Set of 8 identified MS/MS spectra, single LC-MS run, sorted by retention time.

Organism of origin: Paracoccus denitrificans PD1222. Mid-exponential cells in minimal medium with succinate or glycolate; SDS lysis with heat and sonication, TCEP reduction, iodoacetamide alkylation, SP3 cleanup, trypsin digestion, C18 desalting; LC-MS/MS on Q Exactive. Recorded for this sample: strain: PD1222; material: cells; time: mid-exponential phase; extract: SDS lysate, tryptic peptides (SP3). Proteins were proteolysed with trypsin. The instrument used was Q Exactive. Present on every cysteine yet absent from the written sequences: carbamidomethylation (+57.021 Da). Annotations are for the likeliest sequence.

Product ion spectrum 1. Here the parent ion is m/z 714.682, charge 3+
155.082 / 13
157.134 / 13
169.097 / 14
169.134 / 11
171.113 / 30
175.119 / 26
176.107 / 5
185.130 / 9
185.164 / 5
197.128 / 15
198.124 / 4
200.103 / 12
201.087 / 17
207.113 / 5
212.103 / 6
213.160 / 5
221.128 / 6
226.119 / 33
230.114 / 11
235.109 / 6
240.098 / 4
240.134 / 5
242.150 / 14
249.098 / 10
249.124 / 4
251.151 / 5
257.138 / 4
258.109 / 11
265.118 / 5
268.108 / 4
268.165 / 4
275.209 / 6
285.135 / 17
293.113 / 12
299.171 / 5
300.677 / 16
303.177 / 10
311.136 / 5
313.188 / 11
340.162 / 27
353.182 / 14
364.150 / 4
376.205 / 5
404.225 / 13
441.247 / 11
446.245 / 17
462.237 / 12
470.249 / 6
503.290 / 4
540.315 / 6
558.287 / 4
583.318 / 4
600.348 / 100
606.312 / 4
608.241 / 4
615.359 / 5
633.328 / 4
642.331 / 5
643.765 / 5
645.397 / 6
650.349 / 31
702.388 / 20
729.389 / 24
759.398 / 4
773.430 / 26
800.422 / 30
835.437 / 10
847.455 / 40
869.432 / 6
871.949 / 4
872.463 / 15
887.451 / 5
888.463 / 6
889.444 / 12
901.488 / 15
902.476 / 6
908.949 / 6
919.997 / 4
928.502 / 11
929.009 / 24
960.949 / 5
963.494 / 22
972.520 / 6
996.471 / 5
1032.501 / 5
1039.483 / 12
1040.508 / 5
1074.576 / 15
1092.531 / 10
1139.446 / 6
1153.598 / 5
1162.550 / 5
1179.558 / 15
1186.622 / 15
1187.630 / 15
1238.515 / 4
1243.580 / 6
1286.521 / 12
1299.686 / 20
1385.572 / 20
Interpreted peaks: 175.119 -> y1 +R, 303.177 -> y2 +Q, 404.225 -> y3 +T, 503.290 -> y4 +V, 600.348 -> y5 +P, 300.677 -> y5++, 729.389 -> y6 +E, 800.422 -> y7 +A, 963.494 -> y8 +Y, 1092.531 -> y9 +E, 230.114 -> b3 +AGT, 558.287 -> b6 +TNL, 887.451 -> b9 +TEV, 1179.558 -> b11 +YE, 583.318 -> y5-NH3, 212.103 -> b3-H2O, 869.432 -> b9-H2O, 1032.501 -> b10-H2O, 364.150 -> int(EYA)
Putative peptide: AGTTNLTEVYEYAEPVTQR
Assignment confidence: firm, 99%
Monoisotopic mass: 2141.0277 Da
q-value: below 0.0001
Order taken from the database: A1-T3, T4-L6, T7-V9
Apparently also in the isolation window: VAQAAVASAEAAEAQASQALQR (3+), giving 171.113 -> b2, 299.171 -> b3, 441.247 -> b5, 540.315 -> b6, 615.359 -> y5, 702.388 -> y6, 773.430 -> y7, 901.488 -> y8, 972.520 -> y9

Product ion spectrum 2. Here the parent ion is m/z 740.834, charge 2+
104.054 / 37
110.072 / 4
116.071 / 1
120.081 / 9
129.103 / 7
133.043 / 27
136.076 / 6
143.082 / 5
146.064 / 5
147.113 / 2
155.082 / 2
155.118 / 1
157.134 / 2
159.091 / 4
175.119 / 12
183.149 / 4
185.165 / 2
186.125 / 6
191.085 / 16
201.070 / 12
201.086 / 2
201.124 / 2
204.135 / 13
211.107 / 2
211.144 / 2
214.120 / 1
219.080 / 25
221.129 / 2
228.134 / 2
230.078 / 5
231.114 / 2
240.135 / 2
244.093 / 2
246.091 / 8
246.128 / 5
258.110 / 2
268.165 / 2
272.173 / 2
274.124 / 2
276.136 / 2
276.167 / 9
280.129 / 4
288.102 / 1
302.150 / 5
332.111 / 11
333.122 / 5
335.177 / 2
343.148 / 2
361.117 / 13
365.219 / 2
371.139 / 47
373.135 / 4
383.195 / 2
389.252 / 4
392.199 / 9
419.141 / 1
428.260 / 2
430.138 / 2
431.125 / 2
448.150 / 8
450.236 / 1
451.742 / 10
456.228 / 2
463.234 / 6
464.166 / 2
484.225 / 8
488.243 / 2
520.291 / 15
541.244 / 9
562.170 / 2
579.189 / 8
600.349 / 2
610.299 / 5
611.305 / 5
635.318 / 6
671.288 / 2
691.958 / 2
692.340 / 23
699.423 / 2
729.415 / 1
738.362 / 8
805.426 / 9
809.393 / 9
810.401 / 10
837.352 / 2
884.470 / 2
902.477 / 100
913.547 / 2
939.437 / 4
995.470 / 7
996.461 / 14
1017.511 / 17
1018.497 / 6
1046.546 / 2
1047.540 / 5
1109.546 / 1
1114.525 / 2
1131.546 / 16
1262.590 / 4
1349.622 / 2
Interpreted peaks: 175.119 -> y1 +R, 276.167 -> y2 +T, 389.252 -> y3 +L, 520.291 -> y4 +M, 635.318 -> y5 +D, 692.340 -> y6 +G, 805.426 -> y7 +L, 902.477 -> y8 +P, 451.742 -> y8++, 1017.511 -> y9 +D, 1131.546 -> y10 +N, 1262.590 -> y11 +M, 1349.622 -> y12 +S, 219.080 -> b2 +MS, 464.166 -> b4 +MN, 579.189 -> b5 +D, 884.470 -> y8-H2O, 1114.525 -> y10-NH3, 201.070 -> b2-H2O, 332.111 -> b3-H2O, 562.170 -> b5-NH3, 191.085 -> a2, 183.149 -> int(PL-CO), 211.144 -> int(PL), 230.078 -> int(ND), 246.091 -> int(MN), 268.165 -> int(PLG), 333.122 -> int(SMN), 361.117 -> int(MND), 383.195 -> int(DPLG), 448.150 -> int(SMND), 104.054 -> Imm-M
Putative peptide: MSMNDPLGDMLTR
Assignment confidence: firm, 99%
Monoisotopic mass: 1479.6520 Da
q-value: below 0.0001
Order taken from the database: none

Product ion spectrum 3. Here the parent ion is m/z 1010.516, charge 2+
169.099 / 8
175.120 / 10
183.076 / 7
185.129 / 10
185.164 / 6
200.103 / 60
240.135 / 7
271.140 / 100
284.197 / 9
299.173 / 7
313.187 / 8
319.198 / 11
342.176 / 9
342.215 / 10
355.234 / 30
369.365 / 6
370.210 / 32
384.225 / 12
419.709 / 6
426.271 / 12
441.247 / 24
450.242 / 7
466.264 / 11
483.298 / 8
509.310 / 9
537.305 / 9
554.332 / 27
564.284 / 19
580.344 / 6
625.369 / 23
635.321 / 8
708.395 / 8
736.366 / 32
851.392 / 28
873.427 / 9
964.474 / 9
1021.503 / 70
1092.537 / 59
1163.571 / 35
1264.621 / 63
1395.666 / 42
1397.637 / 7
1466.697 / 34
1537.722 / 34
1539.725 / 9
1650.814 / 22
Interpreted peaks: 319.198 -> y3 +TAK, 450.242 -> y4 +M, 564.284 -> y5 +N, 635.321 -> y6 +A, 736.366 -> y7 +T, 851.392 -> y8 +D, 964.474 -> y9 +I, 1021.503 -> y10 +G, 1092.537 -> y11 +A, 1163.571 -> y12 +A, 1264.621 -> y13 +T, 1395.666 -> y14 +M, 1466.697 -> y15 +A, 1537.722 -> y16 +A, 1650.814 -> y17 +L, 200.103 -> b2 +AQ, 271.140 -> b3 +A, 370.210 -> b4 +V, 483.298 -> b5 +L, 554.332 -> b6 +A, 625.369 -> b7 +A, 183.076 -> b2-NH3, 466.264 -> b5-NH3, 537.305 -> b6-NH3, 342.215 -> a4, 185.129 -> int(LA), 284.197 -> int(AVL), 299.173 -> int(QAV), 313.187 -> int(AAGI), 355.234 -> int(AVLA)
Putative peptide: AQAVLAAMTAAGIDTANMTAK
Assignment confidence: firm, 99%
Monoisotopic mass: 2019.0129 Da
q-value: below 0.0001
Order taken from the database: A1-Q2, T19-K21

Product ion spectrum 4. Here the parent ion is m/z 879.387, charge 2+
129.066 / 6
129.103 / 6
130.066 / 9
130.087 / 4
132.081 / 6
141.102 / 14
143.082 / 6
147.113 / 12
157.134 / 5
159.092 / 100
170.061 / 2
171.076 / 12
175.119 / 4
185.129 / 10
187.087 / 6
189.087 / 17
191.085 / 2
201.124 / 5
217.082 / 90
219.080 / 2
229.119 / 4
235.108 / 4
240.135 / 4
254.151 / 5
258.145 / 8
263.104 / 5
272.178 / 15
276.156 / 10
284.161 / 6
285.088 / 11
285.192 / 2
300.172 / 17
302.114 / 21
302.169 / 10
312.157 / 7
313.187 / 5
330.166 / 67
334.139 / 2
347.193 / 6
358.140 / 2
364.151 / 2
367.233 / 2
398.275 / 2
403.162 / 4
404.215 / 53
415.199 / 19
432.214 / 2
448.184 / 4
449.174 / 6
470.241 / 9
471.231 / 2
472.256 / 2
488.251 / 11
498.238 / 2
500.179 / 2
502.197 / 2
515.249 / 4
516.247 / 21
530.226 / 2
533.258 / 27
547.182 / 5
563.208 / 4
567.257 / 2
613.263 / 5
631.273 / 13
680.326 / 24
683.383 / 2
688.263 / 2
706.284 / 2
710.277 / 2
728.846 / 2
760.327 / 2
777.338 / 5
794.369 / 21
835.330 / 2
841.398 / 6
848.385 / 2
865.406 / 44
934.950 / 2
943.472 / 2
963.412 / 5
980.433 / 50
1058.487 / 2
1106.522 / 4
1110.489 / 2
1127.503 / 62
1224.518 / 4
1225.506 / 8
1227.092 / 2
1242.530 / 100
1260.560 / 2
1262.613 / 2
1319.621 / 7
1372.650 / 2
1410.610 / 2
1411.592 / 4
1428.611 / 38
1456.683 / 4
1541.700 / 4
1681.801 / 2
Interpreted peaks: 147.113 -> y1 +K, 276.156 -> y2 +E, 347.193 -> y3 +A, 404.215 -> y4 +G, 533.258 -> y5 +E, 680.326 -> y6 +F, 794.369 -> y7 +N, 865.406 -> y8 +A, 980.433 -> y9 +D, 1127.503 -> y10 +F, 1242.530 -> y11 +D, 1428.611 -> y12 +W, 1541.700 -> y13 +L, 217.082 -> b2 +TD, 330.166 -> b3 +L, 516.247 -> b4 +W, 631.273 -> b5 +D, 1411.592 -> b12, 129.103 -> y1-H2O, 130.087 -> y1-NH3, 258.145 -> y2-H2O, 515.249 -> y5-H2O, 777.338 -> y7-NH3, 848.385 -> y8-NH3, 963.412 -> y9-NH3, 1224.518 -> y11-H2O, 1410.610 -> y12-H2O, 312.157 -> b3-H2O, 498.238 -> b4-H2O, 613.263 -> b5-H2O, 760.327 -> b6-H2O, 189.087 -> a2, 302.169 -> a3, 488.251 -> a4, 129.066 -> int(GA), 201.124 -> int(DL-CO), 229.119 -> int(DL), 235.108 -> int(DF-CO), 263.104 -> int(DF), 272.178 -> int(LW-CO), 300.172 -> int(LW), 302.114 -> int(WD), 334.139 -> int(FDA), 415.199 -> int(DLW), 448.184 -> int(FDAN), 530.226 -> int(DLWD), 159.092 -> Imm-W
Putative peptide: TDLWDFDANFEGAEK
Assignment confidence: firm, 99%
Monoisotopic mass: 1756.7580 Da
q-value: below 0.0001
Order taken from the database: T1-D2

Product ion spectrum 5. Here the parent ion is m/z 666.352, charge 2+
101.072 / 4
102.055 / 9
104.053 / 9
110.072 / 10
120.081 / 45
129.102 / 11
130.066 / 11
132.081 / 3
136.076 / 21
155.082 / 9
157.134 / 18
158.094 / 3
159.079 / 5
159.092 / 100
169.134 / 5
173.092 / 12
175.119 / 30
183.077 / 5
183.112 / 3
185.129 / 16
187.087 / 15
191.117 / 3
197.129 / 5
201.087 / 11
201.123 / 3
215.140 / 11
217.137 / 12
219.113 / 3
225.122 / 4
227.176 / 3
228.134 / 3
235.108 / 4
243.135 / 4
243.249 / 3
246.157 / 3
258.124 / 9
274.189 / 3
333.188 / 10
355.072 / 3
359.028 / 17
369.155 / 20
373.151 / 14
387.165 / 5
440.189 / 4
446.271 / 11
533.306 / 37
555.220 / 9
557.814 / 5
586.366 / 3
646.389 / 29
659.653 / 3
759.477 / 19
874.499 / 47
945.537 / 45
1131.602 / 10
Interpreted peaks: 175.119 -> y1 +R, 246.157 -> y2 +A, 333.188 -> y3 +S, 446.271 -> y4 +L, 533.306 -> y5 +S, 646.389 -> y6 +L, 759.477 -> y7 +L, 874.499 -> y8 +D, 945.537 -> y9 +A, 1131.602 -> y10 +W, 201.087 -> b2 +EA, 387.165 -> b3 +W, 158.094 -> y1-NH3, 183.077 -> b2-H2O, 369.155 -> b3-H2O, 440.189 -> b4-H2O, 555.220 -> b5-H2O, 102.055 -> a1, 173.092 -> a2, 183.112 -> int(LS-H2O), 201.123 -> int(LS), 227.176 -> int(LL), 258.124 -> int(AW), 373.151 -> int(WAD), 159.092 -> Imm-W
Putative peptide: EAWADLLSLSAR
Assignment confidence: firm, 99%
Monoisotopic mass: 1330.6881 Da
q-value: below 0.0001
Order taken from the database: E1-A2

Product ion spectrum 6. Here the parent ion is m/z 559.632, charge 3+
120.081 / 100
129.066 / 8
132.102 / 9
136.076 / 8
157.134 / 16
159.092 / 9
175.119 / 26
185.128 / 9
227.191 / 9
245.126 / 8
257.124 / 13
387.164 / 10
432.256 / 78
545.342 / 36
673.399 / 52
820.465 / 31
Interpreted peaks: 175.119 -> y1 +R, 432.256 -> y4 +GLS, 545.342 -> y5 +I, 673.399 -> y7 +GA, 820.465 -> y8 +F, 129.066 -> b2 +AG, 257.124 -> b3 +Q, 245.126 -> y2-NH3, 157.134 -> int(AI-CO), 185.128 -> int(AI), 120.081 -> Imm-F
Putative peptide: AGQLLDQMFGAIGLSR
Assignment confidence: good, 90%
Monoisotopic mass: 1675.8716 Da
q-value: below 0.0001
Order taken from the database: A1-G2, L4-M8, G10-A11, G13-S15

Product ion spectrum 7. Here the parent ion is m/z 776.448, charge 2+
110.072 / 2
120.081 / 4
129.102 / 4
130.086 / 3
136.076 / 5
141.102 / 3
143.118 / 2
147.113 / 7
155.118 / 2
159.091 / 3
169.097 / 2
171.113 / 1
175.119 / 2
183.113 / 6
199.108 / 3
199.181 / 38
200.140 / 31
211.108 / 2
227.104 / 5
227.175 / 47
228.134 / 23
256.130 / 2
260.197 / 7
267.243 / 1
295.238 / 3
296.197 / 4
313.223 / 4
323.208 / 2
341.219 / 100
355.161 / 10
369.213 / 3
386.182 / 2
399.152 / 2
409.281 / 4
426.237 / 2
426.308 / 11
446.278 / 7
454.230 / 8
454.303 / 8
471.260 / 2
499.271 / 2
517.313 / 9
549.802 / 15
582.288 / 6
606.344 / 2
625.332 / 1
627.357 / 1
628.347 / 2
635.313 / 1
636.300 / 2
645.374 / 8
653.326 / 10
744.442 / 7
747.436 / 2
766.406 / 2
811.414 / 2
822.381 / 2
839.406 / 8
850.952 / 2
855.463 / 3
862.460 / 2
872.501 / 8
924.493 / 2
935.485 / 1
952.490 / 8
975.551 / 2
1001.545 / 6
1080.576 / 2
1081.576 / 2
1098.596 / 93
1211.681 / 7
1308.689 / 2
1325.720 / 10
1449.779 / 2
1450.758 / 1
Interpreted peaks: 147.113 -> y1 +K, 260.197 -> y2 +L, 446.278 -> y3 +W, 517.313 -> y4 +A, 645.374 -> y5 +Q, 744.442 -> y6 +V, 872.501 -> y7 +Q, 1001.545 -> y8 +E, 1098.596 -> y9 +P, 549.802 -> y9++, 1211.681 -> y10 +L, 606.344 -> y10++, 1325.720 -> y11 +N, 227.175 -> b2 +LL, 341.219 -> b3 +N, 454.303 -> b4 +L, 129.102 -> y1-H2O, 130.086 -> y1-NH3, 628.347 -> y5-NH3, 1080.576 -> y9-H2O, 1081.576 -> y9-NH3, 1308.689 -> y11-NH3, 323.208 -> b3-H2O, 199.181 -> a2, 313.223 -> a3, 426.308 -> a4, 199.108 -> int(PE-CO), 200.140 -> int(LN-CO), 227.104 -> int(PE), 228.134 -> int(LN), 355.161 -> int(PEQ), 386.182 -> int(QAW), 454.230 -> int(NLPE), 499.271 -> int(QAWL), 582.288 -> int(PEQVQ), 653.326 -> int(PEQVQA), 159.091 -> Imm-W
Putative peptide: LLNLPEQVQAWLK
Assignment confidence: firm, 99%
Monoisotopic mass: 1550.8821 Da
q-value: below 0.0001
Order taken from the database: none

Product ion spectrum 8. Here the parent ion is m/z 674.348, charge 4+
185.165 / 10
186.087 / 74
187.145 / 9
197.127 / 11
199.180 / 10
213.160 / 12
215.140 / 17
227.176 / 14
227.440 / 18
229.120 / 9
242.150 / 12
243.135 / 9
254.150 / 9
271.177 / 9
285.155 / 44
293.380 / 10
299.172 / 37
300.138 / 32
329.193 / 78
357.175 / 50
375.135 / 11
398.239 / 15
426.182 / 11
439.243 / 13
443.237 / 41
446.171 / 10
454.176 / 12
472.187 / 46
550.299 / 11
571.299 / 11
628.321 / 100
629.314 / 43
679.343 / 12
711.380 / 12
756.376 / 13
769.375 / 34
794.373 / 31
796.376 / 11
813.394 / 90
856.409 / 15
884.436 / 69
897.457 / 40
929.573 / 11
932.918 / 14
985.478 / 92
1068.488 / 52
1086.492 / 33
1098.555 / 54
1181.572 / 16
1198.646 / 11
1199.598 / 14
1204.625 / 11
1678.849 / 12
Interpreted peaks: 329.193 -> y3 +PGR, 443.237 -> y4 +N, 571.299 -> y5 +Q, 628.321 -> y6 +G, 756.376 -> y7 +Q, 813.394 -> y8 +G, 884.436 -> y9 +A, 985.478 -> y10 +T, 1098.555 -> y11 +L, 242.150 -> b3 +AGI, 357.175 -> b4 +D, 769.375 -> b8, 856.409 -> b9 +S, 1086.492 -> b11 +ET, 1199.598 -> b12 +I, 796.376 -> y8-NH3, 1068.488 -> b11-H2O, 1181.572 -> b12-H2O, 185.165 -> int(VL-CO), 186.087 -> int(GQ), 187.145 -> int(TI-CO), 197.127 -> int(TI-H2O), 199.180 -> int(IL-CO), 213.160 -> int(VL), 215.140 -> int(TI), 227.176 -> int(IL), 229.120 -> int(ID), 285.155 -> int(GQV), 299.172 -> int(LGQ), 398.239 -> int(LGQV)
Putative peptide: AGIDPSEVSETILGQVLTAGQGQNPGR
Assignment confidence: firm, 99%
Monoisotopic mass: 2693.3620 Da
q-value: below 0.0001
Order taken from the database: A1-I3, P5-V8, E10-T11, L13-V16, P25-R27